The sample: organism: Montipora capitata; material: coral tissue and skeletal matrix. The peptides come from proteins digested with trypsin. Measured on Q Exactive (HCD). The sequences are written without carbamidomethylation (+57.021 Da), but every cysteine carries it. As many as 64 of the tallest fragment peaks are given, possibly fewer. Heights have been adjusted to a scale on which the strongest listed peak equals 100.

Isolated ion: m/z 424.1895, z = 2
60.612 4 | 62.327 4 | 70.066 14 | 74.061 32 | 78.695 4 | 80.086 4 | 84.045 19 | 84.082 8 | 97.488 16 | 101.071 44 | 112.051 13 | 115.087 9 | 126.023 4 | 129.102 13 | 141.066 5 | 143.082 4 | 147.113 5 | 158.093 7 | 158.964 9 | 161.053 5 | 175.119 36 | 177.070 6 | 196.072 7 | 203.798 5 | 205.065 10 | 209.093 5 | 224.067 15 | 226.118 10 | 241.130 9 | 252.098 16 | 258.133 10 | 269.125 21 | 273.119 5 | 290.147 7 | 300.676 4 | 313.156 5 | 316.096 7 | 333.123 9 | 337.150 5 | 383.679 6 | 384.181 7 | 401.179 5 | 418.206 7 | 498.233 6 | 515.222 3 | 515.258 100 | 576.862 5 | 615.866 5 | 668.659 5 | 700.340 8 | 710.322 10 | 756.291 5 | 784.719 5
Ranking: {"M[+15.9949]GQPQDR": "almost certain"}
Mods: oxidation on M1; Elemental formula: C32H54N12O13S; Mass error: -1.1 ppm; Explained intensity: 58%; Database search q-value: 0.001; Stretches of unproven order: none
Fragment assignments: [(175.119, "y1"), (290.147, "y2"), (418.206, "y3"), (515.258, "y4"), (258.133, "y4^2+"), (700.340, "y6"), (205.065, "b2"), (333.123, "b3"), (158.093, "y1-17"), (273.119, "y2-17"), (401.179, "y3-17"), (498.233, "y4-17"), (313.156, "y5-18^2+"), (141.066, "b2-64"), (269.125, "b3-64"), (316.096, "b3-17"), (177.070, "a2"), (226.118, "internal QP"), (70.066, "immonium P"), (84.045, "immonium Q-17"), (101.071, "immonium Q")]